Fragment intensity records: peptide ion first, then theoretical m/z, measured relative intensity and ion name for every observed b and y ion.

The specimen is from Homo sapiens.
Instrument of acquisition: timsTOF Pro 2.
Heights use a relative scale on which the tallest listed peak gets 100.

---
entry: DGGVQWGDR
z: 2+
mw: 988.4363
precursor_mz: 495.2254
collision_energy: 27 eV
mz: [230.08,329.15,347.17,457.20,533.25,643.28,661.31,700.30,760.37,817.40,874.42]
i: [42,18,47,14,93,11,100,3,8,35,6]
label: ["b3","b4","y3","b5","y4","b6","y5","b7","y6","y7","y8"]

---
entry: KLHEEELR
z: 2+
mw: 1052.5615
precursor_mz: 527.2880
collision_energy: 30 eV
mz: [242.19,288.20,379.25,417.25,508.29,546.29,637.33,675.33,766.37,812.39,879.46,925.47]
i: [18,21,15,23,15,28,3,76,46,100,11,53]
label: ["b2","y2","b3","y3","b4","y4","b5","y5","b6","y6","b7","y7"]

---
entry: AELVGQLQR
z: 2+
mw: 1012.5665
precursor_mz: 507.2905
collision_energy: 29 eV
mz: [201.09,303.18,314.17,413.24,416.26,544.32,598.32,601.34,700.41,711.40,813.49,942.54]
i: [6,2,12,5,7,5,2,100,63,2,42,3]
label: ["b2","y2","b3","b4","y3","y4","b6","y5","y6","b7","y7","y8"]

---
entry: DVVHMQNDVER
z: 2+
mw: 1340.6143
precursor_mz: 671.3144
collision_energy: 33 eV
mz: [403.23,451.23,518.26,582.27,760.36,824.37,891.40,1028.46,1167.51]
i: [43,38,52,15,38,16,100,22,43]
label: ["y3","b4","y4","b5","y6","b7","y7","y8","b10"]

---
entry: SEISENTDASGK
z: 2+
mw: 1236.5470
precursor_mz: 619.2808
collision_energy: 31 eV
mz: [217.08,291.17,330.17,362.20,417.20,477.23,546.24,578.28,660.28,692.32,761.33,821.36,876.36,908.40,947.40,1021.48,1034.43,1091.45,1150.52]
i: [9,17,15,8,11,16,8,18,7,34,5,38,5,100,11,23,14,2,8]
label: ["b2","y3","b3","y4","b4","y5","b5","y6","b6","y7","b7","y8","b8","y9","b9","y10","b10","b11","y11"]

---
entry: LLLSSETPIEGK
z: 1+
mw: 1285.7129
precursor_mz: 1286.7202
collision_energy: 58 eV
mz: [333.18,514.32,543.31,644.36,744.41,773.40,841.47,860.44,947.47,954.55,1060.55,1083.59,1173.64]
i: [38,100,75,58,59,78,28,99,58,38,45,76,13]
label: ["y3","b5","y5","y6","b7","y7","b8","y8","y9","b9","y10","b10","y11"]

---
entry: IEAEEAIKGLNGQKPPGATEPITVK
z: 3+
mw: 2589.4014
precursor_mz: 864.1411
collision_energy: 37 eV
mz: [557.37,619.36,643.29,1054.58,1109.62,1122.60]
i: [100,66,54,45,60,40]
label: ["y5","y12^2","b6","b10","y11","b22^2"]

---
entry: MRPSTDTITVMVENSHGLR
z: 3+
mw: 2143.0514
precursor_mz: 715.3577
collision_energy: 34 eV
mz: [285.16,288.15,288.20,342.18,395.18,451.72,456.24,472.23,482.28,502.25,521.76,551.78,569.32,571.29,573.28,617.30,621.82,683.36,688.31,728.88,789.36,812.40,831.89,880.44,902.44,911.47,928.94,928.96,985.48,1003.49,1042.51,1102.56,1141.58,1233.60,1242.63,1332.67]
i: [50,43,30,33,59,73,87,17,80,54,57,50,39,36,14,49,71,100,48,45,39,23,44,15,16,61,42,44,25,68,59,27,58,47,37,7]
label: ["y5^2","b2","y2","y6^2","b7^2","b8^2","y8^2","b4","y4","b9^2","y9^2","b10^2","y5","y10^2","b5","b11^2","y11^2","y6","b6","y13^2","b7","y7","b15^2","y16^2","b8","y8","b17^2","y17^2","b18^2","b9","y9","b10","y10","b11","y11","b12"]

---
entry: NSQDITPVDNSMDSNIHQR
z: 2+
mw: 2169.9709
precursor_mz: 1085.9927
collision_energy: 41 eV
mz: [445.17,553.32,659.30,754.40,869.42,1000.46,1084.49,1087.49,1201.54]
i: [11,14,26,19,15,18,35,100,23]
label: ["b4","y4","b6","y6","y7","y8","b10","y9","y10"]

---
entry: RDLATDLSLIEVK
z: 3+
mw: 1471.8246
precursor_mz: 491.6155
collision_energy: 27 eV
mz: [246.18,385.22,436.73,456.26,488.31,557.30,601.39,672.33,688.42,785.42,801.51,872.45,916.53,1017.58]
i: [24,22,31,49,19,19,43,100,23,23,15,16,14,14]
label: ["y2","b3","b8^2","b4","y4","b5","y5","b6","y6","b7","y7","b8","y8","y9"]

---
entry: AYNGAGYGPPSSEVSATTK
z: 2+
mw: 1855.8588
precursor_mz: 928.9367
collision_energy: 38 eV
mz: [534.23,606.35,697.29,754.32,1006.51,1103.56,1160.58,1380.66]
i: [53,56,66,100,9,37,25,44]
label: ["b6","y6","b7","b8","y10","y11","y12","y14"]